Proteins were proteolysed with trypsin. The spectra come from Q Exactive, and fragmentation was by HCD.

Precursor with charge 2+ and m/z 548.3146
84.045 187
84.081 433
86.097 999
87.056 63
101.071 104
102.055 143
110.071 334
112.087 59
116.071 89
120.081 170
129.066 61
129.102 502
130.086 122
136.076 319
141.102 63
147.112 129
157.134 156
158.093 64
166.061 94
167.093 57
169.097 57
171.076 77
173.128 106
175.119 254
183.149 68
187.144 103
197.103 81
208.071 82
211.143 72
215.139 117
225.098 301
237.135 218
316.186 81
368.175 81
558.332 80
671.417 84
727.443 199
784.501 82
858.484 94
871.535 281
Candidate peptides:
  SHSLLGNVIR	near certain, 99%
Precursor mass error: -4.6 ppm
Intensity explained: 40%
Bonds covered: 5 of 9
Neutral mass: 1094.615 Da
Order not fixed by the main ion series: S1-H2, G6-I9
Peak identities: 175.119 y(1), 558.332 y(5), 671.417 y(6), 784.501 y(7), 871.535 y(8), 225.098 b(2), 158.093 y(1)-NH3, 197.103 a(2), 86.097 L/I immonium, 87.056 N immonium, 110.071 H immonium, 112.087 R-NH3 immonium